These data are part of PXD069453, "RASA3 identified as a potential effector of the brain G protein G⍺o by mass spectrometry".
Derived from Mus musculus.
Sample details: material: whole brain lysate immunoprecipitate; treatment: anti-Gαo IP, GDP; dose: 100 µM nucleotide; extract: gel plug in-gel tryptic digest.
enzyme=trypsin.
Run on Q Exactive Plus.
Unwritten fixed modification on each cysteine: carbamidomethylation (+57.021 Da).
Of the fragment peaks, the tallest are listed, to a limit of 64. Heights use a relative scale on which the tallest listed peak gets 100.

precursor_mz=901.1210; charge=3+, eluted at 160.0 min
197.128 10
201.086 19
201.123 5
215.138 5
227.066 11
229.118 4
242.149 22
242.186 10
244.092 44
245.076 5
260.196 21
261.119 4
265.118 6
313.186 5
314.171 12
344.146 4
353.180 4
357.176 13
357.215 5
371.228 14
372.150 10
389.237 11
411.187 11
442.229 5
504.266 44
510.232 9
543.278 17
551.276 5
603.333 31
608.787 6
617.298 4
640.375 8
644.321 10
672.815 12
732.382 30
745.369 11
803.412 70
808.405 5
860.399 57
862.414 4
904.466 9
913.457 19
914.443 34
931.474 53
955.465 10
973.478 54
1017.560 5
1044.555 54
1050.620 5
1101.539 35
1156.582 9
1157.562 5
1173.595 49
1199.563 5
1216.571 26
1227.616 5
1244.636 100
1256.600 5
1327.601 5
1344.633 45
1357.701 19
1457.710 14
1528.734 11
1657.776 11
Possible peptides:
  KLDGETTDLQDQIAELQAQ(+0.98)VDELK, firm, 99%
Modifications: deamidation on Q19
Error: +2.6 ppm
Matched intensity: 91%
Source protein: Myosin-10 (Myh10, Q61879)
Position in protein: 1059-1082
Protein's organism: Mus musculus
Precursor neutral mass: 2700.341 Da
Order taken from the database: K1-L2, G4-E5, L23-K24
Fragment matches: y2 (260.196), y3 (389.237), y4 (504.266), y5 (603.333), y6 (732.382), y7 (803.412), y8 (931.474), y9 (1044.555), y10 (1173.595), y11 (1244.636), y12 (1357.701), b2 (242.186), b3 (357.215), b5 (543.278), b6 (644.321), b7 (745.369), b8 (860.399), b9 (973.478), b10 (1101.539), b10^2 (551.276), b11 (1216.571), b11^2 (608.787), b12 (1344.633), b12^2 (672.815), b13 (1457.710), b14 (1528.734), b15 (1657.776), y3-H2O (371.228), y8-H2O (913.457), y8-NH3 (914.443), y10-NH3 (1156.582), y11-NH3 (1227.616), b9-H2O (955.465), b12-NH3 (1327.601), internal AE (201.086), internal LD-CO (201.123), internal DE-H2O (227.066), internal LD (229.118), internal LQ (242.149), internal QD (244.092), internal DE (245.076), internal QIA (313.186), internal IAE (314.171), internal Q(+0.98)VD (344.146), internal DLQ (357.176), internal QDQ (372.150), internal QIAE (442.229)